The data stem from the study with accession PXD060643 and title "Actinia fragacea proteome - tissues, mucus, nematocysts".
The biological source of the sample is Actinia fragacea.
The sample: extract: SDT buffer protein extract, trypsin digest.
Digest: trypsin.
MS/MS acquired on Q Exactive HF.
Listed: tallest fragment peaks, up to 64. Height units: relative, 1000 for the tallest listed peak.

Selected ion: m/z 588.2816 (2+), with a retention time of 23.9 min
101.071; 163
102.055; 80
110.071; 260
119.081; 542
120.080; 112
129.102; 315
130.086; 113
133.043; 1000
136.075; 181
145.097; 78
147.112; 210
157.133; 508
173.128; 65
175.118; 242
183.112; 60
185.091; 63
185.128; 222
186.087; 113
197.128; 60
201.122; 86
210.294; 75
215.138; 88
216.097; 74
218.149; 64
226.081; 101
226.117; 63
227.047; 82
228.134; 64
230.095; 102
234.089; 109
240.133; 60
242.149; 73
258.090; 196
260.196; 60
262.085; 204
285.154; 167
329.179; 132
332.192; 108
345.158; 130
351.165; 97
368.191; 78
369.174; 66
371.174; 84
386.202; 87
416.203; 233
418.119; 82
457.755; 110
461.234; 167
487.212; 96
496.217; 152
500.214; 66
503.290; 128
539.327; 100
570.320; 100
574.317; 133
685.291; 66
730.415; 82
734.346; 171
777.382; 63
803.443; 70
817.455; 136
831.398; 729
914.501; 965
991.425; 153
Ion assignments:
147.112	y1 +K
218.149	y2 +A
332.192	y3 +N
461.234	y4 +E
574.317	y5 +I
734.346	y6 +C(cam)
831.398	y7 +P
416.203	y7 2+
991.425	y8 +C(cam)
496.217	y8 2+
185.128	b2 +AI
345.158	b3 +C(cam)
129.102	y1-H2O
130.086	y1-NH3
201.122	y2-NH3
487.212	y8-H2O 2+
157.133	a2
371.174	int(IC(cam)P)
418.119	int(C(cam)PC(cam))
500.214	int(PC(cam)IE)
685.291	int(PC(cam)IENA)
102.055	imm E
133.043	imm C(cam)
Best match: AIC(cam)PC(cam)IENAK
Confidence in the match: 0.99
Theoretical neutral mass: 1174.5475 Da
Mass error: +1.0 ppm
Bonds covered: 8 of 9
Precursor neutral mass: 1174.549 Da
Stretches of unproven order: A1-I2